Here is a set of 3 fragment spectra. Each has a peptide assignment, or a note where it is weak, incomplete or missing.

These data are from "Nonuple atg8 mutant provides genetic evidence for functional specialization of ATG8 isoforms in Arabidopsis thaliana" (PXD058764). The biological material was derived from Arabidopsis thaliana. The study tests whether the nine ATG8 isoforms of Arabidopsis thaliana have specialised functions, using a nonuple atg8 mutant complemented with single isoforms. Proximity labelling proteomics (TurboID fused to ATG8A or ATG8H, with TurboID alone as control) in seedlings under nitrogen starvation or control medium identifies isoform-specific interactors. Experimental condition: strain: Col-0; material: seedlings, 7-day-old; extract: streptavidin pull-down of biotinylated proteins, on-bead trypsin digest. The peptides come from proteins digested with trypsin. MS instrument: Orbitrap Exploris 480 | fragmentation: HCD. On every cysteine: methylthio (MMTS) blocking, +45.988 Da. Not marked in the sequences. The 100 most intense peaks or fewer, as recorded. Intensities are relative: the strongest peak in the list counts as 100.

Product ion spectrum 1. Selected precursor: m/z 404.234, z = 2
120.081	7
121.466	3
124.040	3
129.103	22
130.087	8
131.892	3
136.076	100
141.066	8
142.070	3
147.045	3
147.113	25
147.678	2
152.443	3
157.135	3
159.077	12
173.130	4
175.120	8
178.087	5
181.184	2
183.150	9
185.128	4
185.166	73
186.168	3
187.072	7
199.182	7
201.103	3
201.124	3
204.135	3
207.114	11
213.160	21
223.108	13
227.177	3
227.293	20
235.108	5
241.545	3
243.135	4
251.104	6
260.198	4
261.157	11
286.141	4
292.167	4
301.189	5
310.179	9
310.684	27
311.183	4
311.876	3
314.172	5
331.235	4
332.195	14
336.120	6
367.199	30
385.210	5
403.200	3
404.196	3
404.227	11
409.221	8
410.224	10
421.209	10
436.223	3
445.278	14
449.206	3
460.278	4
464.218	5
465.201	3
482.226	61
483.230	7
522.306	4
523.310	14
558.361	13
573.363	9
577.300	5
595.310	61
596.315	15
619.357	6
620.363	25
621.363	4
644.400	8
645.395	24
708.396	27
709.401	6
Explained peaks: y1-H2O 129.103, y1-NH3 130.087, imm. Y 136.076, y1 147.113, a2 185.166, a2 13C 186.168, internal IL-CO 199.182, b2 213.160, internal IL 227.177, internal LDG 286.141, y2-H2O 292.167, y2 310.179, y2 13C 311.183, internal DGY 336.120, y3 367.199, internal LDGY 449.206, y4-H2O 464.218, y4-NH3 465.201, y4 482.226, y4 13C 483.230, y5-H2O 577.300, y5 595.310, y5 13C 596.315, y6 708.396, y6 13C 709.401
Putative peptide: VILDGYK
Confidence: doubtful, 25%
Could also be: VIDLGYK (doubtful, 25%); VLDLGYK (doubtful, 25%); none of these (doubtful, 25%)

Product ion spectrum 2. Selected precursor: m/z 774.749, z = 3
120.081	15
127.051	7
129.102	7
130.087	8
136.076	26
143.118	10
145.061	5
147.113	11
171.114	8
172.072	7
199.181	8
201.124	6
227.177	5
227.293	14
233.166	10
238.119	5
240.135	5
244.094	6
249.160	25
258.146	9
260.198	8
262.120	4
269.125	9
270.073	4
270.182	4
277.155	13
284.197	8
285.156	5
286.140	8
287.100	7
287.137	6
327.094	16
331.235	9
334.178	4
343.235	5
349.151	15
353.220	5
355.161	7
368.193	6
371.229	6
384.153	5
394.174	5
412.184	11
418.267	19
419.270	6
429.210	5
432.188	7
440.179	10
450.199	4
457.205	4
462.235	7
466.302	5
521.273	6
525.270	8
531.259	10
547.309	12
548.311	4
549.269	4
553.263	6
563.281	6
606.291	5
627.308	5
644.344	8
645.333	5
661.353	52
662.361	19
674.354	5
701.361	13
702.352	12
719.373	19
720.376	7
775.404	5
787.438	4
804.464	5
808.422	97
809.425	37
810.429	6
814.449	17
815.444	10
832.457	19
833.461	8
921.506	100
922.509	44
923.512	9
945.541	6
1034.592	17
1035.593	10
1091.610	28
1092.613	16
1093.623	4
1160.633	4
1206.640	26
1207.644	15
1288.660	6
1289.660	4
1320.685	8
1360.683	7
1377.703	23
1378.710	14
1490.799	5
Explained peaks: no assignments
Putative peptide: unassigned

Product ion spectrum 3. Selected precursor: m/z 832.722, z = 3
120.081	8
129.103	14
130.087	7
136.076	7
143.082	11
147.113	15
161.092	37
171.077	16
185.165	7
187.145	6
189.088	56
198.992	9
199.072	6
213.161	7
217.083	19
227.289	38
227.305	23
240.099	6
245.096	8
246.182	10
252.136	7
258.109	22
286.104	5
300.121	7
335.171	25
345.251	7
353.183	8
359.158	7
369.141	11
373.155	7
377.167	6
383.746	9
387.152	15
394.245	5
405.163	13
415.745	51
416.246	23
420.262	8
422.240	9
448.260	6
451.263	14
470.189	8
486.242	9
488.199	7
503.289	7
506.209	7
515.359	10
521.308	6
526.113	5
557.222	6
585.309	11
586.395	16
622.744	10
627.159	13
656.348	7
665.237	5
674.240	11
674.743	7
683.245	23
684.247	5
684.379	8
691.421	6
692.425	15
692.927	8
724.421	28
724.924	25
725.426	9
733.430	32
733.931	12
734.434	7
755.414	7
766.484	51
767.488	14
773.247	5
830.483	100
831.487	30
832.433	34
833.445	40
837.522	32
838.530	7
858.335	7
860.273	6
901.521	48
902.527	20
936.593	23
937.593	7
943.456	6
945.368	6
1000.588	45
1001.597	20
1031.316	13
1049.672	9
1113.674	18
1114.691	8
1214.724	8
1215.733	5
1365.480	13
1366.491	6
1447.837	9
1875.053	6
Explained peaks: no assignments
Putative peptide: unidentified